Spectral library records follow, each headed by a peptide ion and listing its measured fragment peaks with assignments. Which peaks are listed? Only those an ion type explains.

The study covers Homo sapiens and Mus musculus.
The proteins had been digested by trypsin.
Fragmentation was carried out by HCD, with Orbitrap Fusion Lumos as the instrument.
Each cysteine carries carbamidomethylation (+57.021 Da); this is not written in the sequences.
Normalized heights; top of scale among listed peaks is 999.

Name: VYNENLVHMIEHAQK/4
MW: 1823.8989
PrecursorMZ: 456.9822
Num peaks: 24
147.113 257 y1
216.098 204 int NE-CO
226.082 166 int NE-H2O
235.144 999 a2
244.093 288 int NE
258.145 132 y2-NH3
263.139 154 b2
275.172 208 y2
278.114 189 int YN
346.209 232 y3
471.220 120 int NENL
483.268 251 y4
497.251 806 y8²⁺
546.785 395 y9²⁺
603.331 384 y10²⁺
612.313 251 y5
660.348 409 y11²⁺
715.864 205 y12-H2O²⁺
724.869 322 y12²⁺
773.378 192 y13-NH3²⁺
781.890 395 y13²⁺
856.433 503 y7
993.492 612 y8
1092.559 157 y9
Estimated probability: 99%

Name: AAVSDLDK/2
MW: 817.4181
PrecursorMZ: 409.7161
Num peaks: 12
143.082 225 b2
147.113 122 y1
262.140 284 y2
302.135 122 int VSD
316.151 46 int SDL
375.224 238 y3
431.177 96 int SDLD
490.251 177 y4
577.283 999 y5
676.351 853 y6
729.372 57 y7-H2O
747.388 255 y7
Estimated probability: 99%

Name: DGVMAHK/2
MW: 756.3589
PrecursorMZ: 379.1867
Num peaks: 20
145.061 133 a2
147.113 120 y1
157.097 30 int GV
173.056 163 b2
209.103 185 int AH
243.628 52 y4²⁺
244.129 95 a3
266.161 225 y2-H2O
272.124 123 b3
284.172 422 y2
293.163 63 y5²⁺
321.673 114 y6²⁺
337.199 63 y3-H2O
340.144 335 int MAH
355.209 342 y3
370.181 30 parent-H2O²⁺
468.239 121 y4-H2O
486.249 999 y4
585.317 155 y5
642.339 89 y6
Estimated probability: 99%